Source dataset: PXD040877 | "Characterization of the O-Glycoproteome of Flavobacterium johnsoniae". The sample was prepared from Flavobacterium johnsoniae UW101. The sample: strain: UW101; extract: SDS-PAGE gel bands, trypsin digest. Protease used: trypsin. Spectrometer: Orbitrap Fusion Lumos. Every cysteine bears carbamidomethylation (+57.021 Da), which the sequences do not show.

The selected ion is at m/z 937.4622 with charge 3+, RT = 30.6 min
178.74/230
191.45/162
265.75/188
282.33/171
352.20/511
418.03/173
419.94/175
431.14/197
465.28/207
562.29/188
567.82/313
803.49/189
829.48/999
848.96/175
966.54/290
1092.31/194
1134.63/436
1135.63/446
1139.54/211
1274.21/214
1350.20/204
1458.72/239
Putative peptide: LTHLNYSFYGTTYDPAHPENTKLK
P(correct): 90%
Molecular formula: C129H188N32O39
Calculated mass: 2809.3711 Da
Precursor error: -2.3 ppm
Share of listed intensity explained: 52%
Bonds covered: 5 of 23
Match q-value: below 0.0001
Protein's organism: Flavobacterium johnsoniae
Annotation:
352.20,b3
465.28,b4
567.82,y10²⁺
829.48,y7
966.54,y8
1134.63,y10
1135.63,y10+i